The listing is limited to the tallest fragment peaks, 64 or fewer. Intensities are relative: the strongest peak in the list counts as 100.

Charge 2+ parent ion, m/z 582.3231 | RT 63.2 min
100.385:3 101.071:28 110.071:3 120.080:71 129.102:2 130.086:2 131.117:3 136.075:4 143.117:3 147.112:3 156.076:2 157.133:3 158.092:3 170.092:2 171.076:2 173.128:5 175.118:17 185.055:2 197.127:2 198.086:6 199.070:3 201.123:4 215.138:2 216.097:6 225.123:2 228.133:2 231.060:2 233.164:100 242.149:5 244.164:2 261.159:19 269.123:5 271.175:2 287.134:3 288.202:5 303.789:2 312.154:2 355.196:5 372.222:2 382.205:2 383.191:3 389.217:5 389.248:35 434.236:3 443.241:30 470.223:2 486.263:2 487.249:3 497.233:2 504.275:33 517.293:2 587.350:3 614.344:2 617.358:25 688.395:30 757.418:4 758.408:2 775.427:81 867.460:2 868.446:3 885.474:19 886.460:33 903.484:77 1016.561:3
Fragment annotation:
101.07  immonium Q
120.08  immonium F
158.09  y1-17
175.12  y1
197.13  internal TL-18
198.09  internal QS-18
215.14  internal TL
216.10  internal QS
233.16  a2
242.15  internal IQ
261.16  b2
269.12  internal QSA-18
271.18  y2-17
287.13  internal QSA
288.20  y2
372.22  y3-17
389.22  b3
389.25  y3
443.24  y8-18^2
486.26  y4-18
487.25  y4-17
504.28  y4
617.36  y5
688.40  y6
757.42  y7-18
775.43  y7
885.47  y8-18
886.46  y8-17
903.48  y8
1016.56  y9
Peptide: FIQSAIDTLR (confident)
Chemical formula: C52H86N14O16; Precursor error: -2.6 ppm; Intensity explained: 88%; Backbone bonds with an ion: 9 of 9; Protein match: Acidic mammalian chitinase-like (LOC116305530, A0A6P8IZG9); Precursor neutral mass: 1162.632 Da

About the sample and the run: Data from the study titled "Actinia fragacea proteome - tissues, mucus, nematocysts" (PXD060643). The sample analysed here came from Actinia fragacea. Conditions of this sample: extract: SDT buffer protein extract, trypsin digest. Digested with trypsin. Instrument and fragmentation method: Q Exactive HF, HCD.